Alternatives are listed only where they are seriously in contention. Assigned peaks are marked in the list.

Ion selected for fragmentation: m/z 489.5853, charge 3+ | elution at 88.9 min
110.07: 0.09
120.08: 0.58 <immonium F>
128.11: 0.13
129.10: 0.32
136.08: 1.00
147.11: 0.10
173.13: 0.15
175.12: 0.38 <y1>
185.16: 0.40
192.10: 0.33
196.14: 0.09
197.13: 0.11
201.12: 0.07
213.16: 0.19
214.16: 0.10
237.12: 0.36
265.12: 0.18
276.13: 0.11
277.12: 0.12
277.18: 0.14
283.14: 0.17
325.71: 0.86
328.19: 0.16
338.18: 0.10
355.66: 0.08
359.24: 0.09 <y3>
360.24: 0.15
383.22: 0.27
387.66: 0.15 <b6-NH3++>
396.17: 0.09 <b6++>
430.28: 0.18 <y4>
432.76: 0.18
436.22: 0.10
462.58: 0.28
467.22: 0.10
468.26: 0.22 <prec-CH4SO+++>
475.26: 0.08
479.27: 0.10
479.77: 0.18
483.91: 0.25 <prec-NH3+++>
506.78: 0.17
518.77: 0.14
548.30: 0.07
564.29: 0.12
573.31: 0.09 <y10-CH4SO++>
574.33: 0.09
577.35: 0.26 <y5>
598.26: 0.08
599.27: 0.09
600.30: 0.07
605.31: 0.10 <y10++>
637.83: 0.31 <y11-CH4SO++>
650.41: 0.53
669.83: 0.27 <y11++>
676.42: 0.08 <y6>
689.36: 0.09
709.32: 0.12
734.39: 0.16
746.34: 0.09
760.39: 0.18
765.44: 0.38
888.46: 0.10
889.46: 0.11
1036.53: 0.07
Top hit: KEDRM(ox)DVFALAR
Posterior probability: 99%
PTMs: oxidation on M5 | Formula: C62H103N19O20S | Monoisotopic mass: 1465.7347 Da | Error: -0.5 ppm | Cleavages seen: 7 of 11 | Precursor neutral mass: 1465.734 Da
Probably mixed in: YTYFQADVDGKR/3 at m/z 488.24, with b2 265.12, y3 360.24, y4 475.26, y5 574.33, y6 689.36, y7 760.39, y8 888.46

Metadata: Source organism: Drosophila melanogaster. Sample conditions: strain: S2R+; material: cells; genotype: control knockdown (lacZ dsRNA). Digestion protease: trypsin. Recorded with HCD fragmentation (instrument: Q Exactive Plus).